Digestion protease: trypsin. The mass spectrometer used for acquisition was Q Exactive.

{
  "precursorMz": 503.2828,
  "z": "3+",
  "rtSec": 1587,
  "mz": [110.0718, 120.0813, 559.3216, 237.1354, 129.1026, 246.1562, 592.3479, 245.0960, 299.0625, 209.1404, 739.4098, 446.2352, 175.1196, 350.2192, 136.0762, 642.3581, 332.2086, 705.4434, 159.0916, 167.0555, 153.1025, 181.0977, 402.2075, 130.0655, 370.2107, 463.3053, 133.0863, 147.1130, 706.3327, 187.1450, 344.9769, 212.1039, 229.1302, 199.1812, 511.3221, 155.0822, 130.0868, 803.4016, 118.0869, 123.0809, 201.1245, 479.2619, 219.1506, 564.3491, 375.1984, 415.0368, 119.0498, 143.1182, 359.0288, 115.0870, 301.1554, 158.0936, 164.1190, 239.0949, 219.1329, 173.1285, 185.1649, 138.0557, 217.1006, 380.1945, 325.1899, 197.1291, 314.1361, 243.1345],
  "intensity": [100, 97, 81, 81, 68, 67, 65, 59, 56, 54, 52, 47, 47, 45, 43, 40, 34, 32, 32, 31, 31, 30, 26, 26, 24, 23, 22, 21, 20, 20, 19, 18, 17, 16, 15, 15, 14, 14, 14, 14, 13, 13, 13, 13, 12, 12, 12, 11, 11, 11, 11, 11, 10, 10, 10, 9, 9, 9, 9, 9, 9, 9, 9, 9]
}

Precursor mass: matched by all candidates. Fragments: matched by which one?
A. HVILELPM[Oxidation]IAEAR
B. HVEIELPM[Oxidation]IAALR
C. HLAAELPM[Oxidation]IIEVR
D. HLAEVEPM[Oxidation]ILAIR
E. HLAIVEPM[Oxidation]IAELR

A, namely HVILELPM[Oxidation]IAEAR.

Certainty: firm, 99%
Peak assignments: [(110.0718, "imm(H)"), (158.0936, "y1-NH3"), (175.1196, "y1"), (209.1404, "a2"), (217.1006, "internal PM[Oxidation]-CO"), (229.1302, "y2-NH3"), (237.1354, "b2"), (243.1345, "internal LE"), (245.0960, "internal PM[Oxidation]"), (246.1562, "y2"), (332.2086, "b3-H2O"), (350.2192, "b3"), (370.2107, "y7-CH4SO 2+"), (375.1984, "y3"), (402.2075, "y7 2+"), (446.2352, "y4"), (463.3053, "b4"), (559.3216, "y5"), (564.3491, "a5"), (592.3479, "b5"), (642.3581, "y6-CH4SO"), (739.4098, "y7-CH4SO"), (803.4016, "y7")]